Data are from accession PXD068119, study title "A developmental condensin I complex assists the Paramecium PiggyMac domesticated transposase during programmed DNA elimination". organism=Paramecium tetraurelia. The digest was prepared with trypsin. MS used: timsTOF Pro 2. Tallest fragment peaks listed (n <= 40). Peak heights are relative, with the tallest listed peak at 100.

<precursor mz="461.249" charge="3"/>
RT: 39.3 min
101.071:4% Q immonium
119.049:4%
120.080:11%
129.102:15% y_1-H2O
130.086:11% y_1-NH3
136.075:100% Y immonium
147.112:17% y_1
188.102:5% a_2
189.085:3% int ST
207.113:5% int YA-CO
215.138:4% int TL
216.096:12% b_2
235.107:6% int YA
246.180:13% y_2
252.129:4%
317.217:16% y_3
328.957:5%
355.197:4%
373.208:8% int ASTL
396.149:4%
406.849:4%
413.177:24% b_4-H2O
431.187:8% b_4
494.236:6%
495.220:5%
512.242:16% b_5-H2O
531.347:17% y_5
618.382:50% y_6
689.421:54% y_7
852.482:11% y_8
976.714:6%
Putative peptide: NTQSVYASTLAVK
Match probability: 0.99
Lower-ranked matches: none
PTMs: none
Molecular formula: C60H100N16O21
Theoretical neutral mass: 1380.7249 Da
Backbone bonds with an ion: 9 of 12
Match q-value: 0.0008